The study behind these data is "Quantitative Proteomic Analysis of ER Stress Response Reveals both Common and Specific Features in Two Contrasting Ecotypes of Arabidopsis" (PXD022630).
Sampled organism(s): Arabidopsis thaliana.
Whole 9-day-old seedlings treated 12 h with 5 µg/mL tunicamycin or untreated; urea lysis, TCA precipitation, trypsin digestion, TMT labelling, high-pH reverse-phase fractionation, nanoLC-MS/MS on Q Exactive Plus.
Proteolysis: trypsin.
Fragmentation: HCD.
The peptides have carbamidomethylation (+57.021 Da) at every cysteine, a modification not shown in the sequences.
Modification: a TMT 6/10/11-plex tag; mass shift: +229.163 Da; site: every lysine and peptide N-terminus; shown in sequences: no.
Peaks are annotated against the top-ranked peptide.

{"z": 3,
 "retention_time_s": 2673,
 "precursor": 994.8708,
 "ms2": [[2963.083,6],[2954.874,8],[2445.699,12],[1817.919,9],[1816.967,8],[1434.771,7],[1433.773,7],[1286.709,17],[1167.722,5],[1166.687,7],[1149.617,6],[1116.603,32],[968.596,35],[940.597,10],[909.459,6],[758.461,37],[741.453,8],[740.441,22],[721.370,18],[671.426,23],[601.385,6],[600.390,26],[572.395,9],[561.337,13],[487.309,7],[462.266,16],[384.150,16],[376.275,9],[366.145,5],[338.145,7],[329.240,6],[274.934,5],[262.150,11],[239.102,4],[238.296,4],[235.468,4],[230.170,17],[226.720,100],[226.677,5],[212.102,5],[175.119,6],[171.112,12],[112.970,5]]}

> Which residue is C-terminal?
Arginine, symbol R.

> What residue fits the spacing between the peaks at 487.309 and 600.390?
They sit 113.081 apart, and that matches leucine or isoleucine (L/I) (residue mass 113.084).

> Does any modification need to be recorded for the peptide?
No, none to report.

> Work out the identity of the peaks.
{"y1": 175.119, "y2": 262.150, "y4": 462.266, "y5": 561.337, "y10": 1116.603, "y12": 1286.709, "y13": 1433.773, "b1": 329.240, "b3": 487.309, "b4": 600.390, "b5": 671.426, "b6": 758.461, "b8": 968.596, "b10": 1166.687, "b6-H2O": 740.441, "a4": 572.395, "a8": 940.597, "int. GI": 171.112, "int. PGG": 212.102, "int. PGGGD": 384.150, "cleaved tag": 230.170, "b4+i": 601.385, "b6-H2O+i": 741.453, "y13+i": 1434.771}

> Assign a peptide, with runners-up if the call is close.
VTGIASPLPTPGGGDFGIGQEQIVSISR (0.99)

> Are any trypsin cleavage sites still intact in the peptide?
It has none.

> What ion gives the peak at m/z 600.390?
For m/z 600.390, the assignment is b4: the first 4 residues (VTGI), charge 1+.